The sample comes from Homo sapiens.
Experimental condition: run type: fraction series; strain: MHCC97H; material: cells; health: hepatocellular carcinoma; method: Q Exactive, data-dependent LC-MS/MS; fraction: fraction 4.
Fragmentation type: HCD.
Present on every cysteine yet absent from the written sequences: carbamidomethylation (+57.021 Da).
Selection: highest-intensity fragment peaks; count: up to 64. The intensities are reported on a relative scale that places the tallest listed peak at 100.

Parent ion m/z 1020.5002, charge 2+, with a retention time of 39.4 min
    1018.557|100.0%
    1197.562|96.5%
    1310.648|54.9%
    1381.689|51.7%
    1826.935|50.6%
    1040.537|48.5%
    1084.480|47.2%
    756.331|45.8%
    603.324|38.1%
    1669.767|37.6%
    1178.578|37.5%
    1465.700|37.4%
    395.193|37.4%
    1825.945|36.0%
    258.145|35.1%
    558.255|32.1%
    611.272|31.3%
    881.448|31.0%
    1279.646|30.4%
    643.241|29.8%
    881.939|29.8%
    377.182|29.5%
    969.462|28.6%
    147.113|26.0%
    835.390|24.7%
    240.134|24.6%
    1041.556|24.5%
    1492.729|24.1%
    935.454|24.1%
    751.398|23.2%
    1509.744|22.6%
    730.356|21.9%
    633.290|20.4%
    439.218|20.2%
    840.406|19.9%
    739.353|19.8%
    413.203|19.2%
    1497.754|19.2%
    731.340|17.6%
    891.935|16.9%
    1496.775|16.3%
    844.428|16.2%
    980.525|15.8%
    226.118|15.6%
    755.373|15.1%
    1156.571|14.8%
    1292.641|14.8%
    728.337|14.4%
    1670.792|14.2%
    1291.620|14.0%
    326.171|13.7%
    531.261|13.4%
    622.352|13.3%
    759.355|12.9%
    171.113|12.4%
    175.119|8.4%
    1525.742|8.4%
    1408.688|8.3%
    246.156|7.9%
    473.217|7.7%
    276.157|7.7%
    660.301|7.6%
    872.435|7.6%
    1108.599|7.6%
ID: GISLCQAILDETKGDYEK
ID confidence: high, 99%
Precursor error: -1.1 ppm
Share of listed intensity explained: 42%
Taxon: Homo sapiens
Neutral mass: 2038.986 Da
Peak identities: y1 (147.113); b2 (171.113); b3-H2O (240.134); b3 (258.145); y2 (276.157); y3 (439.218); int(LCQA) (473.217); b5 (531.261); y5 (611.272); b7 (730.356); y6 (739.353); y13++ (755.373); y14++ (835.390); y7 (840.406); y15++ (891.935); y16++ (935.454); y8 (969.462); y9 (1084.480); y10 (1197.562); y11-H2O (1292.641); y11 (1310.648); y12 (1381.689); y13-NH3 (1492.729); y13 (1509.744); y14 (1669.767)